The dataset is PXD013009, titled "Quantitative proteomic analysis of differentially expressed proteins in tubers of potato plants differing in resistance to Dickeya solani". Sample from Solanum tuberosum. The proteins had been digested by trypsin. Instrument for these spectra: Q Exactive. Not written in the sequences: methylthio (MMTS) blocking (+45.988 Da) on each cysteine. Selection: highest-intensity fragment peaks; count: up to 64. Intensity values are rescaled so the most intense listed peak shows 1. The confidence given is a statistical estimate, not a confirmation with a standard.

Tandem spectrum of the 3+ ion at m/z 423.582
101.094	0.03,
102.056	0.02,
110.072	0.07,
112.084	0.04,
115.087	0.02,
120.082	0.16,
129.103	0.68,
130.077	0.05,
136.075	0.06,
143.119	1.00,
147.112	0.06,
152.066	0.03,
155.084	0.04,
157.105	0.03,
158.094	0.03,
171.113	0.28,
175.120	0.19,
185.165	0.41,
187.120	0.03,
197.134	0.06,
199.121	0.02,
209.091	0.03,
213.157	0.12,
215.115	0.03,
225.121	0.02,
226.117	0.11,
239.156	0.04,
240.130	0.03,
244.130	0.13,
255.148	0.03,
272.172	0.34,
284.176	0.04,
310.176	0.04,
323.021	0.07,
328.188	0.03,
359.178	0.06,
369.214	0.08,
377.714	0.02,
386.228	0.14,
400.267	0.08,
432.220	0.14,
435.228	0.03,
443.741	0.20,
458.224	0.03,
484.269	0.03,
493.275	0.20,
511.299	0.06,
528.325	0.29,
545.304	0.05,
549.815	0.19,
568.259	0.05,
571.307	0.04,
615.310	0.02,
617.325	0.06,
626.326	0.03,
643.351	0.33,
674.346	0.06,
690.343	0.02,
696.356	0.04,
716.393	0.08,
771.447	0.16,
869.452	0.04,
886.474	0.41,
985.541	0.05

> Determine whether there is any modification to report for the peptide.
No, none to report.

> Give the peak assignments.
a2 at 143.12 | y1-NH3 at 158.09 | b2 at 171.11 | y1 at 175.12 | int. DK at 244.13 | y2-NH3 at 255.15 | y2 at 272.17 | int. LVD at 328.19 | y6-NH3(2+) at 377.71 | y6(2+) at 386.23 | y3 at 400.27 | y7-NH3(2+) at 435.23 | y7(2+) at 443.74 | int. VDKD at 458.22 | y8-H2O(2+) at 484.27 | y8(2+) at 493.28 | y4-NH3 at 511.30 | y4 at 528.33 | y9(2+) at 549.82 | y5-NH3 at 626.33 | y5 at 643.35 | y6 at 771.45 | y7-NH3 at 869.45 | y7 at 886.47 | y8 at 985.54

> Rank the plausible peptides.
AVLVDKDQKPR (prob. 99%)

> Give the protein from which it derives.
3-hydroxyisobutyryl-CoA hydrolase (KY290_032685, A0ABQ7UEI5), residues 340 to 350.

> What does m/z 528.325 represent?
The peak at m/z 528.325 is the ion y4, which here means the last 4 residues (QKPR), charge 1+.